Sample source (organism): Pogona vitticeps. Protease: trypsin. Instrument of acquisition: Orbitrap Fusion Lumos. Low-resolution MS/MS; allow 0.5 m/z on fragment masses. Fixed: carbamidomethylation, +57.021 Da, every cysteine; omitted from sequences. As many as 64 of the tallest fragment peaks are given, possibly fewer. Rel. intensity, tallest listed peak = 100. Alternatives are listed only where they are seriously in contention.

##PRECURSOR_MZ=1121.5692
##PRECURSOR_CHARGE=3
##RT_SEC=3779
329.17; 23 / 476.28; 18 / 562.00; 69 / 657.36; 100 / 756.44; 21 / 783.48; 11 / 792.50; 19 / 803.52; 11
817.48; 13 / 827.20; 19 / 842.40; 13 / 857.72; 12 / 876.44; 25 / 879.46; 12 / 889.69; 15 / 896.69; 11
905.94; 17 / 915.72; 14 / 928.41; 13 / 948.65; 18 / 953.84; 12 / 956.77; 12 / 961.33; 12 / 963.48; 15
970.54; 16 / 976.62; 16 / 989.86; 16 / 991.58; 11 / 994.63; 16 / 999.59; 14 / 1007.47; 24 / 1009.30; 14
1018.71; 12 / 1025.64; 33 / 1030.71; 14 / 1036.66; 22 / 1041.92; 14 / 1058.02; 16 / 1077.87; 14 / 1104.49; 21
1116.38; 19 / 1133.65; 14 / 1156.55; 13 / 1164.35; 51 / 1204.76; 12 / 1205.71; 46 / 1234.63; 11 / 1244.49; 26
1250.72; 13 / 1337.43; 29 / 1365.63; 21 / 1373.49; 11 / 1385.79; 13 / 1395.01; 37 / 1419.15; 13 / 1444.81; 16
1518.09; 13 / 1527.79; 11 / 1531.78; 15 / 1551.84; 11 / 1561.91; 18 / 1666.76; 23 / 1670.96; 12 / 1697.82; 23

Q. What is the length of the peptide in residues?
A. Number of residues: 31.

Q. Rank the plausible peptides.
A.
1. SIQFVDWCPTGFKVGINYQPPTAVPGGDLAK 99%

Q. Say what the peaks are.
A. 329.17 b3, 476.28 b4, 562.00 y12(2+), 657.36 y7, 756.44 y8, 876.44 b7, 928.41 y10, 963.48 y27(3+) or y19(2+), 1025.64 y11, 1036.66 y20(2+), 1133.65 b9, 1164.35 y23(2+), 1234.63 b10, 1244.49 y24(2+), 1250.72 y13, 1337.43 y25(2+), 1385.79 y26-18(2+), 1395.01 y26(2+), 1518.09 y28(2+), 1527.79 y15, 1697.82 y17

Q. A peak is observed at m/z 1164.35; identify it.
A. The ion observed at m/z 1164.35 is y23(2+). It represents the last 23 residues (PTGFKVGINYQPPTAVPGGDLAK), charge 2+.

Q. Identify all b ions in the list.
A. b3, b4, b7, b9 and b10.

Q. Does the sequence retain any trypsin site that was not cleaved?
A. Yes, 1: after K13.

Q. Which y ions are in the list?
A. y7, y8, y10, y11, y12, y13, y15, y17, y20, y23, y24, y25, y26 and y28.